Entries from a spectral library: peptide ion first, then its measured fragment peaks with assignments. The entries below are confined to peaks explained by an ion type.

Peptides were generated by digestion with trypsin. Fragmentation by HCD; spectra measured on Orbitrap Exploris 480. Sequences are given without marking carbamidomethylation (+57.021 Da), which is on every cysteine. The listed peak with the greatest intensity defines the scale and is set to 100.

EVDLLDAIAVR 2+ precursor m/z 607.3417
```
[102.055] 19 a1
[175.118] 24 y1
[201.123] 92 a2
[211.108] 19 b2-H2O
[229.117] 21 b2
[257.161] 18 y2-NH3
[326.132] 29 b3-H2O
[344.144] 24 b3
[345.223] 18 y3
[379.234] 11 y7²⁺
[439.218] 15 b4-H2O
[458.312] 14 y4
[529.347] 41 y5
[644.372] 100 y6
[757.455] 87 y7
[870.546] 19 y8
[985.568] 68 y9
```
Probability correct: 99%

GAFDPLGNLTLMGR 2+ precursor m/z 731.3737
```
[101.071] 19 a2
[104.053] 6 Imm-M
[120.081] 70 Imm-F
[129.065] 12 b2
[175.118] 6 y1
[232.141] 12 y2
[268.164] 6 internal PLG
[276.133] 11 b3
[285.154] 6 internal LGN
[329.182] 8 internal NLT
[363.179] 9 y3
[391.158] 14 b4
[476.268] 16 y4
[488.216] 6 b5
[536.302] 62 y10²⁺
[577.312] 19 y5
[593.813] 7 y11²⁺
[601.294] 7 b6
[690.388] 18 y6
[722.875] 7 precursor-NH3²⁺
[804.440] 15 y7
[861.460] 58 y8
[974.545] 22 y9
[1071.596] 100 y10
[1186.629] 18 y11
```
Probability correct: 90%

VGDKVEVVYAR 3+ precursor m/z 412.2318
```
[129.102] 64 a2
[136.075] 100 Imm-Y
[157.097] 4 b2
[158.092] 4 y1-NH3
[175.119] 30 y1
[192.102] 6 b4-NH3²⁺
[229.127] 5 y2-NH3
[244.130] 6 a3
[246.155] 11 y2
[254.647] 3 y4²⁺
[301.152] 5 internal GDK
[382.206] 9 b4-H2O
[392.191] 4 y3-NH3
[400.218] 18 b4
[409.219] 50 y3
[481.278] 3 b5-H2O
[482.285] 10 y8²⁺
[499.287] 4 b5
[508.287] 37 y4
[539.801] 4 y9²⁺
[559.300] 5 y10-H2O²⁺
[568.307] 26 y10²⁺
[600.333] 5 a6
[607.353] 21 y5
[628.325] 26 b6
[709.387] 6 b7-H2O
[727.399] 19 b7
[736.397] 53 y6
[835.467] 29 y7
```
Probability correct: 99%

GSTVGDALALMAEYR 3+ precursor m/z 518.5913
```
[102.055] 16 Imm-E
[104.053] 66 Imm-M
[117.066] 7 a2
[136.076] 42 Imm-Y
[145.061] 8 b2
[175.119] 27 y1
[228.097] 19 b3-H2O
[244.092] 13 internal GDA
[300.154] 9 internal DAL
[321.156] 7 y2-NH3
[327.166] 7 b4-H2O
[338.181] 33 y2
[467.223] 23 y3
[538.261] 84 y4
[669.303] 100 y5
[683.339] 7 b8-H2O
[754.373] 10 b9-H2O
[782.385] 45 y6
[853.420] 41 y7
```
Probability correct: 99%